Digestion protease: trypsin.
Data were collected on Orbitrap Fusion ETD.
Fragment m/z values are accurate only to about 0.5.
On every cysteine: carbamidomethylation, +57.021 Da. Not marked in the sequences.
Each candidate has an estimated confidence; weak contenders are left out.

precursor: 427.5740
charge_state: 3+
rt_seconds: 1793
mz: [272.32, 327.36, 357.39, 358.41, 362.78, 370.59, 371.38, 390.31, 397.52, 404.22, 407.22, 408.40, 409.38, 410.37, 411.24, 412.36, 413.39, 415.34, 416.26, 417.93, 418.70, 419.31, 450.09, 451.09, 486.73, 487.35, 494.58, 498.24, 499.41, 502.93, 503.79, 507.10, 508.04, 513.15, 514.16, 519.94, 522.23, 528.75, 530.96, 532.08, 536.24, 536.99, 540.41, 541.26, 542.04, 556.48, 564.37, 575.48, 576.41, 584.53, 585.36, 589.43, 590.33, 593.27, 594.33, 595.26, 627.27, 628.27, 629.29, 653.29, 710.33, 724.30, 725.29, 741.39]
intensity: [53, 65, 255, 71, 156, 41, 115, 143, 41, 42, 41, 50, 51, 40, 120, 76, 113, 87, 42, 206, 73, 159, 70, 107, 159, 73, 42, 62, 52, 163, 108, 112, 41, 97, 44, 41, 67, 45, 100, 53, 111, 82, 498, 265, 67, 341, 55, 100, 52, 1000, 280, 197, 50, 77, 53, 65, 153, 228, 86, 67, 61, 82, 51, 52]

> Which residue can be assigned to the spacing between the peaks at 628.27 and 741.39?
The spacing of 113.12 matches leucine or isoleucine (L/I), whose residue mass is 113.08.

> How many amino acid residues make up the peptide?
It has 11 residues.

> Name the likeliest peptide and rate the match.
LSKELGIETYK, 99%

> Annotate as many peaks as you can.
ion	m/z
b7 2+	371.38
y3	411.24
b9 2+	486.73
y4	540.41
y10 2+	584.53
b6	628.27
b6 isotope	629.29
y5	653.29
y6	710.33
b7	741.39

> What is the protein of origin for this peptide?
Amine oxidase [flavin-containing] A (Maoa, Q64133), residues 80 to 90.